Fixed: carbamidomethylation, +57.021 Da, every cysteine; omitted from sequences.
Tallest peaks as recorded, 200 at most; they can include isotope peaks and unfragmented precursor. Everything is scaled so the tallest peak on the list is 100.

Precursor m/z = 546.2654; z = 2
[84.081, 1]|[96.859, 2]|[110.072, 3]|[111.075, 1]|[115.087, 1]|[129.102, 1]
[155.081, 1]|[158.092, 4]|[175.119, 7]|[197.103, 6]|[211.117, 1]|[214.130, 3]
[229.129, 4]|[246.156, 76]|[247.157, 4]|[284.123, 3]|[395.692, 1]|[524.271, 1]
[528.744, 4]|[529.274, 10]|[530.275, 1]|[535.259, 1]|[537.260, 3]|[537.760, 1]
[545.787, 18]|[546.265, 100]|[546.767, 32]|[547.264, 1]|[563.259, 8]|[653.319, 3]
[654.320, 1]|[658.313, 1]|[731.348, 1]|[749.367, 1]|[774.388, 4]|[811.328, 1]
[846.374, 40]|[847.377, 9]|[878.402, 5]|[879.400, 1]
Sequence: GRGYEPADAR [99%]
Mods: none
Elemental formula: C45H70N16O16
Error: +0.6 ppm
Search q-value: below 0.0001
From protein: DNA-directed RNA polymerase subunit alpha (rpoA, O52760)
Residues: 148-157
Species: Pseudomonas aeruginosa
Measured neutral mass: 1090.516 Da
Residues the ladder does not order: G1-R2, G3-Y4, P6-A7
Interpreted peaks:
546.265 precursor++
246.156 y(2)+
846.374 b(8)+
546.767 precursor++ 13C
529.274 y(5)+
847.377 b(8)+ 13C
563.259 b(5)+
175.119 y(1)+
197.103 b(2)-NH3+
878.402 y(8)+
247.157 y(2)+ 13C
158.092 y(1)-NH3+
229.129 y(2)-NH3+
214.130 b(2)+
537.260 precursor-H2O++
284.123 int(PAD)
535.259 a(5)+
658.313 y(6)+
879.400 y(8)+ 13C
731.348 b(7)+
530.275 y(5)+ 13C
537.760 precursor-H2O++ 13C
547.264 precursor++ 13C2

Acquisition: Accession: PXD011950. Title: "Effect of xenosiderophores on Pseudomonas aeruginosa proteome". The sample originates from Pseudomonas aeruginosa PAO1. Sample details: strain: PAO1; material: cell lysate; medium: iron-starvation medium. Proteolysis was carried out with trypsin. The measurements were made on Q Exactive.